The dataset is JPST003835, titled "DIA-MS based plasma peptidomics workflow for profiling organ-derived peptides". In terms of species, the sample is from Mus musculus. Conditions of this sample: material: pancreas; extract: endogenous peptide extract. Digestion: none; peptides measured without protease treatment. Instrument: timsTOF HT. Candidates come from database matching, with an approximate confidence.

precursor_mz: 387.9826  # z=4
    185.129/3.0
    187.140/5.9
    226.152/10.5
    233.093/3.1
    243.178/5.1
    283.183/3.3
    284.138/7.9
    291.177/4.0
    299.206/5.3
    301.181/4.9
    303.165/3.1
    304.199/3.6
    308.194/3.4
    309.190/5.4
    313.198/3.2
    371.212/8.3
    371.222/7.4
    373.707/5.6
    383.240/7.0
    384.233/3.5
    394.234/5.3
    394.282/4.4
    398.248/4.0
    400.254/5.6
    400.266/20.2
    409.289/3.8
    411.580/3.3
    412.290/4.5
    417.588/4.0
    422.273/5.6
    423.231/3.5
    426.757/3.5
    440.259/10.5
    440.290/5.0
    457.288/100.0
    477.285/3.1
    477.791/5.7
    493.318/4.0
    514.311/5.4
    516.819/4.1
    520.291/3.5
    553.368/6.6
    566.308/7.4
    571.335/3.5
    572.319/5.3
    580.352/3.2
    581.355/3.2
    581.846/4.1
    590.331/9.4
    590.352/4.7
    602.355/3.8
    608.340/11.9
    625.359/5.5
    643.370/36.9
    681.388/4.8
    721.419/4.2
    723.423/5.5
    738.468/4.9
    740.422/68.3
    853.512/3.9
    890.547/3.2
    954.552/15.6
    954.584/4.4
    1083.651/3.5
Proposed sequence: AQVAPKTLPWGPKR
Probability: 0.99
Modified residues: none
Formula: C72H117N21O17
Matched intensity: 57%
Cleavages seen: 8 of 13
Identified fragments: 457.288: y4; 740.422: y6; 643.370: y5; 400.266: y3; 954.552: y8; 440.259: y4-NH3; 284.138: internal PW; 566.308: internal PWGPK; 383.240: y3-NH3; 723.423: internal PKTLPW; 440.290: internal PKTL; 590.352: y10²⁺; 581.846: y10-NH3²⁺; 417.588: y11³⁺; 853.512: y7; 581.355: y10-H2O²⁺